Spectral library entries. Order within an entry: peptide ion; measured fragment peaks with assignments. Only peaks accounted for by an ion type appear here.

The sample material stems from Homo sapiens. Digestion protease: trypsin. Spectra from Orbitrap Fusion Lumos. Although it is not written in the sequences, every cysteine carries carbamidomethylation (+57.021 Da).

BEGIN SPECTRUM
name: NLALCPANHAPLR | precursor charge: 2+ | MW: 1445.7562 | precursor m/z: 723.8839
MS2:
133.043 (53) "C(cam) immonium"
200.139 (277) "a2"
228.134 (502) "b2"
282.143 (42) "b3-NH3"
299.171 (490) "b3"
385.256 (138) "y3"
412.254 (76) "b4"
438.245 (120) "y8(2+)"
456.294 (85) "y4"
518.260 (74) "y9(2+)"
593.351 (85) "y5"
610.322 (54) "y11(2+)"
707.394 (53) "y6"
778.428 (64) "y7"
858.456 (47) "y8-NH3"
875.483 (999) "y8"
1035.514 (610) "y9"
1148.597 (322) "y10"
1219.633 (315) "y11"
END SPECTRUM
Posterior probability: 0.99

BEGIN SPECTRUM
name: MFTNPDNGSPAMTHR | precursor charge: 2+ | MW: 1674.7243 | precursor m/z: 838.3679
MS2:
175.118 (264) "y1"
212.102 (48) "int. NP"
213.086 (76) "int. PD"
216.099 (83) "int. TN"
251.121 (472) "a2"
279.115 (260) "b2"
312.177 (109) "y2"
362.155 (96) "b3-H2O"
380.165 (120) "b3"
413.227 (124) "y3"
544.258 (77) "y4"
591.771 (223) "y11(2+)"
712.356 (581) "y6"
799.387 (156) "y7"
856.410 (324) "y8"
970.453 (417) "y9"
1085.479 (214) "y10"
1165.507 (122) "y11-NH3"
1182.531 (999) "y11"
1296.582 (122) "y12"
1397.620 (124) "y13"
END SPECTRUM
Posterior probability: 0.99